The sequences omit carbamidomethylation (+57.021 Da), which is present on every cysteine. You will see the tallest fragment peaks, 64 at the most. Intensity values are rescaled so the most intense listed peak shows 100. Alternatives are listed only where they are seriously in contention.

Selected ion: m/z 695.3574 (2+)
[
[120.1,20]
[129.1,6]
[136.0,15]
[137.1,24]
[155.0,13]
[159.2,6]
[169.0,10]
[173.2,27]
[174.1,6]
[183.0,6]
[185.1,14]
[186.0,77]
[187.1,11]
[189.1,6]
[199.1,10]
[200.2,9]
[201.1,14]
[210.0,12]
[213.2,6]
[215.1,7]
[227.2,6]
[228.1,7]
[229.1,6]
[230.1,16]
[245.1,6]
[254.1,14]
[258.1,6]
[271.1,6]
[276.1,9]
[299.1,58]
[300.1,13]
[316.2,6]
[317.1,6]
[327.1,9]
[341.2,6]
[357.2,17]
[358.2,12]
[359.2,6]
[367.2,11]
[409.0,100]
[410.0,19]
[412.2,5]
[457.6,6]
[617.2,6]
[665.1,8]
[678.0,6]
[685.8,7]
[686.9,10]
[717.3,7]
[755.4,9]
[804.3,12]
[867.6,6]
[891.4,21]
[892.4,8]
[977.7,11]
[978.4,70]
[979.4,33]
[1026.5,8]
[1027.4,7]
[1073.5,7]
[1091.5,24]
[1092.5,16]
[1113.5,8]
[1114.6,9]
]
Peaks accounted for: 120.1 -> immonium F; 137.1 -> y(1)-18; 155.0 -> y(1); 169.0 -> b(2)-17; 186.0 -> b(2); 271.1 -> a(3); 299.1 -> b(3); 327.1 -> y(3); 412.2 -> b(4); 717.3 -> y(6); 804.3 -> y(7); 891.4 -> y(8); 892.4 -> y(8) iso1; 978.4 -> y(9); 979.4 -> y(9) iso1; 1073.5 -> y(10)-18; 1091.5 -> y(10); 1092.5 -> y(10) iso1
Peptide: ANLLSSSNFEATK(+8.01) [99%]
Calculated monoisotopic mass: 1388.7027 Da
Error: -1.8 ppm
Intensity explained: 45%
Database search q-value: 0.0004
Protein: Cytochrome b-c1 complex subunit 1, mitochondrial (COR1, P07256)
Stretches of unproven order: A1-N2, N8-E10, A11-T12

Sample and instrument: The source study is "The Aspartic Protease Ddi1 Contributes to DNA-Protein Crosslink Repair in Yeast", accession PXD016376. The sample originates from Saccharomyces cerevisiae. Experimental condition: material: chromatin fraction. The proteins were cleaved with trypsin. Fragment spectra were generated by HCD and measured on Orbitrap Fusion. Fragments were measured at unit resolution, so match them within 0.5 m/z.